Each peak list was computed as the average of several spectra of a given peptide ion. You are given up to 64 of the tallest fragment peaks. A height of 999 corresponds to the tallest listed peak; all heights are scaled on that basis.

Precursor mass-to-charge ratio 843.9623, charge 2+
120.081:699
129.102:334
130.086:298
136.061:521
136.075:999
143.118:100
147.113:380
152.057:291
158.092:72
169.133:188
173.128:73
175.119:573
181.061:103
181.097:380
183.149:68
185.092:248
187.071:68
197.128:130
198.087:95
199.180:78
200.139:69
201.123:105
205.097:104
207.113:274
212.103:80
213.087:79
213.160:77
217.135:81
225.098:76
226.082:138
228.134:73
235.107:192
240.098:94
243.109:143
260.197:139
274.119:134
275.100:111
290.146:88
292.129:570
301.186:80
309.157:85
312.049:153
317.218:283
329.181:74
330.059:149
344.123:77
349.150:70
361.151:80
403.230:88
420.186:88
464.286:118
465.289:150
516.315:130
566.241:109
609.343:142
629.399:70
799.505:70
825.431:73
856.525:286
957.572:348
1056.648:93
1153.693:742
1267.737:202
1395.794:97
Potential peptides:
1. YQQNPVTGGLILIDR (confident)
Chemical formula: C75H123N21O23
Share of listed intensity explained: 40%
Marked peaks:
immonium Y	136.075
y1-NH3	158.092
y1	175.119
int. GGL	228.134
b2-H2O	274.119
b2-NH3	275.100
y2	290.146
b2	292.129
int. TGGL	329.181
y3	403.230
b3	420.186
y4	516.315
y5	629.399
y7	799.505
y8	856.525
y9	957.572
y10	1056.648
y11	1153.693
y12	1267.737
y13	1395.794

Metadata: Biological source: Escherichia coli. Ion dissociation was performed by HCD.